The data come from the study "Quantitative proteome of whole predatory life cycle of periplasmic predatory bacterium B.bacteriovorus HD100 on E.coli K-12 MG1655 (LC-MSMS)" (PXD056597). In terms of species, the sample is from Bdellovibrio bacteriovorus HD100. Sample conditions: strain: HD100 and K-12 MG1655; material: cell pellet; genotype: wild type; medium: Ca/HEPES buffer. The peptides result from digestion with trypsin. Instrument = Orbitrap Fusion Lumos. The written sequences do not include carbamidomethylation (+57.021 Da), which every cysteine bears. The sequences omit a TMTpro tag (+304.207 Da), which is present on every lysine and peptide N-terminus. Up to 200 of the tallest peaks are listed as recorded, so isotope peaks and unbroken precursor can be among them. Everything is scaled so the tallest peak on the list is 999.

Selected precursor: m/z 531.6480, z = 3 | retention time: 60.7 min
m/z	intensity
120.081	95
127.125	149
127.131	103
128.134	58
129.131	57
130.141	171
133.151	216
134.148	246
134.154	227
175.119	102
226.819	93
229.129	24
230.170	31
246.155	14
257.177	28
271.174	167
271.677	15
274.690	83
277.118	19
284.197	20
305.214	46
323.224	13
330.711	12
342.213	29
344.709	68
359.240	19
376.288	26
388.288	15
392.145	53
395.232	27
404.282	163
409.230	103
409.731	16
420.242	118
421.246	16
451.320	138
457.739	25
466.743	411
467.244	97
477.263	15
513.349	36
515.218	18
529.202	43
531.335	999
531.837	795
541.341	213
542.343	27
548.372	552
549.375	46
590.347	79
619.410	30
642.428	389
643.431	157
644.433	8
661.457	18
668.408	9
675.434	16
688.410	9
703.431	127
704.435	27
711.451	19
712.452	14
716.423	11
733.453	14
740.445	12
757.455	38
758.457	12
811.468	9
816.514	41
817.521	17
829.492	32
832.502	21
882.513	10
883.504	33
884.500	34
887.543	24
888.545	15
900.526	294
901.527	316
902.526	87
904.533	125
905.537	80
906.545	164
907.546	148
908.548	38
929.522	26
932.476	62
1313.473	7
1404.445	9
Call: VHFEDIPK
Match confidence: 0.99
Modified residues: only the fixed ones
Chemical formula: C62[13C]14H119N13[15N]4O19
Intensity explained: 43%
Cleavages seen: 7 of 7
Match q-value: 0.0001
Protein: Peptide chain release factor 3 (prfC, Q6ML87)
Order taken from the database: none
Fragment ions: 451.320 y1; 548.372 y2; 274.690 y2 2+; 661.457 y3; 404.282 b1; 541.341 b2; 271.174 b2 2+; 688.410 b3; 344.709 b3 2+; 409.230 b4 2+; 932.476 b5; 466.743 b5 2+; 457.739 b5-H2O 2+; 376.288 a1; 513.349 a2; 277.118 int(FE); 392.145 int(FED); 529.202 int(HFED); 120.081 F immonium; 305.214 whole tag; 127.125 reporter ion; 127.131 reporter ion; 128.134 reporter ion; 129.131 reporter ion; 130.141 reporter ion; 133.151 reporter ion; 134.148 reporter ion; 134.154 reporter ion; 271.677 b2 2+ isotope; 409.731 b4 2+ isotope; 467.244 b5 2+ isotope; 542.343 b2 isotope; 549.375 y2 isotope